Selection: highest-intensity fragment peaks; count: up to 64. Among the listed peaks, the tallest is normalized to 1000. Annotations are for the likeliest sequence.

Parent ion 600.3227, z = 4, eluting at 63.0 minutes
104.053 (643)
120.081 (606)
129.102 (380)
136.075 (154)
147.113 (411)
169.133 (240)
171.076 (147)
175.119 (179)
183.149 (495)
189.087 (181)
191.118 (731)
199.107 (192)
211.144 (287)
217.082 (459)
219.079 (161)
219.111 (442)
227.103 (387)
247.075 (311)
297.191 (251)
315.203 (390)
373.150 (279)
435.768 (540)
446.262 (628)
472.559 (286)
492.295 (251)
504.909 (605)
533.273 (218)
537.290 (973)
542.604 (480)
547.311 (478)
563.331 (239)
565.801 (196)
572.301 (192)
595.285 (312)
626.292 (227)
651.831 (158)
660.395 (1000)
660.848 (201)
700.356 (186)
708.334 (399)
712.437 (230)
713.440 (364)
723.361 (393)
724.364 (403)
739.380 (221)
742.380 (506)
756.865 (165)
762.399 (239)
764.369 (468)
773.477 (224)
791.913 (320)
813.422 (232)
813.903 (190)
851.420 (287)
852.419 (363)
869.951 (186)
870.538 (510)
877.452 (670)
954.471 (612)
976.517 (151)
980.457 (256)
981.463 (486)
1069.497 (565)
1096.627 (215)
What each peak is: y(1) +K (147.113) | y(4) +PTT (446.262) | y(5) +T (547.311) | y(6) +I (660.395) | y(7) +I (773.477) | y(8) +P (870.538) | y(8)(2+) (435.768) | y(10) +PE (1096.627) | y(20)(3+) (762.399) | b(2) +LP (211.144) | b(11)(2+) (651.831) | b(12)(2+) +P (700.356) | b(14)(3+) +EP (542.604) | b(15)(2+) +I (869.951) | y(1)-H2O (129.102) | a(2) (183.149) | M immonium (104.053) | F immonium (120.081)
Match: LPEGMKENQKFPEPIITPTTK (confidence 0.99)
PTMs: none
Calculated monoisotopic mass: 2397.2614 Da
Explained intensity: 33%
Bonds covered: 10 of 20
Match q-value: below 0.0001
Species: Bacteroides intestinalis
Precursor neutral mass: 2397.262 Da
Likely also present: AFEQC(+57.02)AGFLR (2+), giving y(1) (175.119) | b(2) (219.111) | y(4) (492.295) | y(5) (563.331) | y(6) (723.361) | y(7) (851.420) | y(8) (980.457)

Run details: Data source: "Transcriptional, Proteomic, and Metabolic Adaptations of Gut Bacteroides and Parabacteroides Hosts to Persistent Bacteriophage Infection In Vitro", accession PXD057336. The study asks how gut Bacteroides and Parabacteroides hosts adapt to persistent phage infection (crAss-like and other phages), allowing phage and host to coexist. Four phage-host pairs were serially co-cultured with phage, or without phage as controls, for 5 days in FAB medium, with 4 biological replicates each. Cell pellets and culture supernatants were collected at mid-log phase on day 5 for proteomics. The enzyme used for digestion was trypsin. Spectra from Orbitrap Exploris 480, fragmentation method HCD.